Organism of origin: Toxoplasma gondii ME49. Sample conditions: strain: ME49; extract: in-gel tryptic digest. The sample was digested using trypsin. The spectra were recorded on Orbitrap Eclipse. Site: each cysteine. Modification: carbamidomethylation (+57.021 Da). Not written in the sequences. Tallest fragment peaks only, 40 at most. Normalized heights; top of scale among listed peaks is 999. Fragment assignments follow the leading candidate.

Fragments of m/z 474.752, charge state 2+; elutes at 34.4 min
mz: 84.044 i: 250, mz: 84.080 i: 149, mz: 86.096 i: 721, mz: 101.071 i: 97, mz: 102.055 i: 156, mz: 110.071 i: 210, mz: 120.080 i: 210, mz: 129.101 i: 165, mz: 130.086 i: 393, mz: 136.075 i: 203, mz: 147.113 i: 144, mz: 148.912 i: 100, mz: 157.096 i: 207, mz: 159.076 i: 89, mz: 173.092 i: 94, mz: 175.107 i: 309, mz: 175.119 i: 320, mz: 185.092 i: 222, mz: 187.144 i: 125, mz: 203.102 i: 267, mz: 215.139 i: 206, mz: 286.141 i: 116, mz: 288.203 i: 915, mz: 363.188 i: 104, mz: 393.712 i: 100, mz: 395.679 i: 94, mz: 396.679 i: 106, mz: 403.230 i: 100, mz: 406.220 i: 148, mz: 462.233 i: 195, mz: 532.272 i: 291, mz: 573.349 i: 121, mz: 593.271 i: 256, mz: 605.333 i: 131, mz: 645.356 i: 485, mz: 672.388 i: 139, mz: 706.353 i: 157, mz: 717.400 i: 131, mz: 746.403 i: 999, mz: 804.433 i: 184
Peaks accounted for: 175.12 (y1+); 288.20 (y2+); 403.23 (y3+); 532.27 (y4+); 645.36 (y5+); 746.40 (y6+); 203.10 (b2+); 185.09 (b2-H2O+); 286.14 (b3-H2O+); 175.11 (a2+); 187.14 (int TL-CO); 215.14 (int TL); 84.04 (immonium E-H2O); 86.10 (immonium L/I); 102.06 (immonium E)
Match: TTTLEDLR (confident, 99%)
Mods: none | Monoisotopic mass: 947.4924 Da | Explained intensity: 58% | Backbone bonds with an ion: 6 of 7 | Taxon: Toxoplasma gondii